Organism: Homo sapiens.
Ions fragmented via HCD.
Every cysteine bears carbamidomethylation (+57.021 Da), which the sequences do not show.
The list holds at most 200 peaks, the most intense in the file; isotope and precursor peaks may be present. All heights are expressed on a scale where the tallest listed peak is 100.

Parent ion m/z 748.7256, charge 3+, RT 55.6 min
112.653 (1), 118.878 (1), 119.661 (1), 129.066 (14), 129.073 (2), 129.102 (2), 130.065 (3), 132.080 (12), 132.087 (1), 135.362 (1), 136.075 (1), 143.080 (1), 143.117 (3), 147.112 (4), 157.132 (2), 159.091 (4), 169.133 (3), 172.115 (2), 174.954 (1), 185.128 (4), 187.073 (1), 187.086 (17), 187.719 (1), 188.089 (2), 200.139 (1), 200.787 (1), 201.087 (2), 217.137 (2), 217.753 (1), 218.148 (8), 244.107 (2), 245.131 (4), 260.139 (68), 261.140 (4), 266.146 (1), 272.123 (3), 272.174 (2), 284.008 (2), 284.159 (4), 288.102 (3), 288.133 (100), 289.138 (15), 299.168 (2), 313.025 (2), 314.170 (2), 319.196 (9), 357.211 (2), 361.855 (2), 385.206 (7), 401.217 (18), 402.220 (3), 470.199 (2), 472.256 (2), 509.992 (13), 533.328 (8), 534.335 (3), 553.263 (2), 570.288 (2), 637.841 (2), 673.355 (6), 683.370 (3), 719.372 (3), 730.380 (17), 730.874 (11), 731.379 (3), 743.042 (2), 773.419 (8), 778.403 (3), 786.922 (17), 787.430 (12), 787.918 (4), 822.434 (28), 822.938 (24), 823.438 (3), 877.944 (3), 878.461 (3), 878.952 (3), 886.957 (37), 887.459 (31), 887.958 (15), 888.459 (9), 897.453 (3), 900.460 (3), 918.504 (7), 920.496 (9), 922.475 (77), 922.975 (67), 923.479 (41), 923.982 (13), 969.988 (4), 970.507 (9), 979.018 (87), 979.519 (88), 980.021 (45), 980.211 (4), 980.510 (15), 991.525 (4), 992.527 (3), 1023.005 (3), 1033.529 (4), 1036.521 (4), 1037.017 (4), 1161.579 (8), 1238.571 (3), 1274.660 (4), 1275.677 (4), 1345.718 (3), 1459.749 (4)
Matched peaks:
y1-H2O: 129.102
y1: 147.112
int LA-CO: 157.132
Imm-W: 159.091
int LA: 185.128
y2-H2O: 200.139
int AE: 201.087
y2: 218.148
a2: 260.139
a2 M+1: 261.140
int AEA: 272.123
b2: 288.133
b2 M+1: 289.138
int LAE: 314.170
y3: 319.196
int LAEA: 385.206
b3: 401.217
b3 M+1: 402.220
b4: 472.256
y5: 533.328
y5 M+1: 534.335
y11²⁺: 637.841
y12²⁺: 673.355
y13²⁺: 730.380
prec-NH3³⁺: 743.042
y14-NH3²⁺: 778.403
y14²⁺: 786.922
y14²⁺ M+1: 787.430
y15²⁺: 822.434
y15²⁺ M+1: 822.938
y15²⁺ M+2: 823.438
y16-H2O²⁺: 877.944
y16-NH3²⁺: 878.461
y16²⁺: 886.957
y16²⁺ M+1: 887.459
y16²⁺ M+2: 887.958
y16²⁺ M+3: 888.459
y8: 918.504
y17²⁺: 922.475
y17²⁺ M+1: 922.975
y17²⁺ M+2: 923.479
y17²⁺ M+3: 923.982
b9: 970.507
y18²⁺: 979.018
y18²⁺ M+1: 979.519
y18²⁺ M+2: 980.021
y9: 1033.529
y10: 1161.579
y11: 1274.660
y12: 1345.718
y13: 1459.749
Putative peptide: TWLAEAINALQDNRDTLTAK (confident, 99%)
Modifications: none
Calculated monoisotopic mass: 2243.1546 Da
Intensity explained: 81%
Cleavages seen: 15 of 19
Protein match: Glypican-1 (GPC1, P35052)
Position in protein: 319-338
Order not fixed by the main ion series: T1-W2, N13-D15, T16-L17